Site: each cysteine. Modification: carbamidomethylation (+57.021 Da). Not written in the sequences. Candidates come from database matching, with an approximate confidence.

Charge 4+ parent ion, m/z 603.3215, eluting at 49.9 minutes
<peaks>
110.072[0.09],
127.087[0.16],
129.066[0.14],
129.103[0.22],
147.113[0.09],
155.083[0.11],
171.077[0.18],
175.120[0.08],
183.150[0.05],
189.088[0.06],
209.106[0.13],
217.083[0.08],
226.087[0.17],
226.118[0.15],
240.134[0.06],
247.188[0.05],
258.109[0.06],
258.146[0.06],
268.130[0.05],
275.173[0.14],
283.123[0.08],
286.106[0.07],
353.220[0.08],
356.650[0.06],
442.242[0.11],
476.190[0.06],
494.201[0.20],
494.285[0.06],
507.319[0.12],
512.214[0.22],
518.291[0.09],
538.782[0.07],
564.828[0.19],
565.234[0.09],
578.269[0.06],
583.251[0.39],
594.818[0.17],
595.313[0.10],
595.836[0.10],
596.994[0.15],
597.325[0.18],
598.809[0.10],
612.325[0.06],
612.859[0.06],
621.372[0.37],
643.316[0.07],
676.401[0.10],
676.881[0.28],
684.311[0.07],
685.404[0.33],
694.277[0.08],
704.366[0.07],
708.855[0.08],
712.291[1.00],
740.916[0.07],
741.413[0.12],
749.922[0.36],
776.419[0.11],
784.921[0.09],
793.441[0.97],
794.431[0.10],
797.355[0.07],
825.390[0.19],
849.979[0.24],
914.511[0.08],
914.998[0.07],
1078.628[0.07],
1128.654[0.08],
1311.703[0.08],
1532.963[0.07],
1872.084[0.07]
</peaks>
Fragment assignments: 147.113 y1 +K | 275.173 y2 +Q | 507.319 y8++ | 1128.654 y9 +D | 564.828 y9++ | 621.372 y10++ +I | 685.404 y11++ +Q | 749.922 y12++ +E | 793.441 y13++ +S | 849.979 y14++ +L | 914.511 y15++ +E | 209.106 b2 +HA | 512.214 b5 +DST | 583.251 b6 +A | 712.291 b7 +E | 356.650 b7++ | 825.390 b8 +L | 129.103 y1-H2O | 258.146 y2-NH3 | 612.859 y10-NH3++ | 676.401 y11-H2O++ | 676.881 y11-NH3++ | 740.916 y12-H2O++ | 741.413 y12-NH3++ | 784.921 y13-NH3++ | 494.201 b5-H2O | 565.234 b6-H2O | 283.123 b6-H2O++ | 694.277 b7-H2O | 598.809 p-H2O++++ | 171.077 int(ST-H2O) | 189.088 int(ST) | 217.083 int(SE) | 258.109 int(EQ) | 110.072 imm H
Call: HADSTAELSEQIDNLQRVKQK 90%
Modifications: none
Elemental formula: C100H168N32O37
Error: +13.3 ppm
Intensity explained: 68%
Taxon: Pogona vitticeps
Order not fixed by the main ion series: H1-A2, D3-T5, N14-K19

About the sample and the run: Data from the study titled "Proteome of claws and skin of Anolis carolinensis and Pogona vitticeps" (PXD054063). Species in the dataset: Anolis carolinensis and Pogona vitticeps. The study tests whether genes linked to claws (hair keratin homologs and epidermal differentiation complex genes EDYM1 and EDCCs) are expressed as proteins in lizard claws. Claws or claw-bearing toes and skin of the green anole and bearded dragon were compared by shotgun proteomics. Recorded for this sample: material: back skin. Proteolytic enzyme: trypsin. Spectra were acquired by HCD fragmentation; the instrument was Orbitrap Exploris 480.